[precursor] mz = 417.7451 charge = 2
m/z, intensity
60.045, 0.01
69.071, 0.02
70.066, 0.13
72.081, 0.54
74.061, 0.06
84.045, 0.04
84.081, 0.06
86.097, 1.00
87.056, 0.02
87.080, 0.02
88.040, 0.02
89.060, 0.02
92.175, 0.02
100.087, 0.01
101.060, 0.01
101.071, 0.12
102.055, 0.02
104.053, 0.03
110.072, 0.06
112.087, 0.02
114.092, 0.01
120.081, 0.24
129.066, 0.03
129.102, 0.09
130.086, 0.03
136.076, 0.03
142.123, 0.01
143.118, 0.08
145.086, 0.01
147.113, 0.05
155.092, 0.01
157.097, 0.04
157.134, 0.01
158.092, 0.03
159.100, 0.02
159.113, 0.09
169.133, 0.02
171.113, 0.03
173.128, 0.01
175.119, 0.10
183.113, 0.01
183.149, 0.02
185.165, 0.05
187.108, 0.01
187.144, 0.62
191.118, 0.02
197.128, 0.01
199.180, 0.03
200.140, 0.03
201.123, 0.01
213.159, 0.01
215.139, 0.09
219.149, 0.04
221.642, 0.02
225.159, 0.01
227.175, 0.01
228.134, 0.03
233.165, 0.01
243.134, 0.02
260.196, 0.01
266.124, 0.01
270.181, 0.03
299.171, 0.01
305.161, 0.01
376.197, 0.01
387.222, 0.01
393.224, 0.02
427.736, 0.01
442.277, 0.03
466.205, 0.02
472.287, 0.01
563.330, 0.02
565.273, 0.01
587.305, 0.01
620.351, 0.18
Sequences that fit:
1. TLGGLAFR [98%]
PTMs: none; Formula: C38H63N11O10; Intensity explained: 54%; Cleavages seen: 4 of 7; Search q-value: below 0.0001; Protein match: Outer membrane protein A (VSAL_I1223, B6EJP3); Taxon: Aliivibrio salmonicida; Residues the ladder does not order: T1-L2, G4-L5, A6-F7
Fragment ions:
74.061,a1
86.097,L/I immonium
112.087,R-NH3 immonium
120.081,F immonium
143.118,internal LG-CO
158.092,y1-NH3
171.113,internal LG
175.119,y1
187.144,a2
197.128,b2-H2O
215.139,b2
228.134,internal LGG
299.171,internal GGLA
305.161,y2-NH3
376.197,y3-NH3
393.224,y3
563.330,y5
620.351,y6

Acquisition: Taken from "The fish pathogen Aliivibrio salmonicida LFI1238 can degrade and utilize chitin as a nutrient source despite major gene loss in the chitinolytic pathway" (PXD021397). Sample source (organism): Aliivibrio salmonicida LFI1238. Experimental condition: strain: LFI1238; medium: minimal medium with 1% beta-chitin as sole carbon source; time: mid-exponential phase. The digesting enzyme was trypsin. MS/MS on Q Exactive, fragmentation by HCD.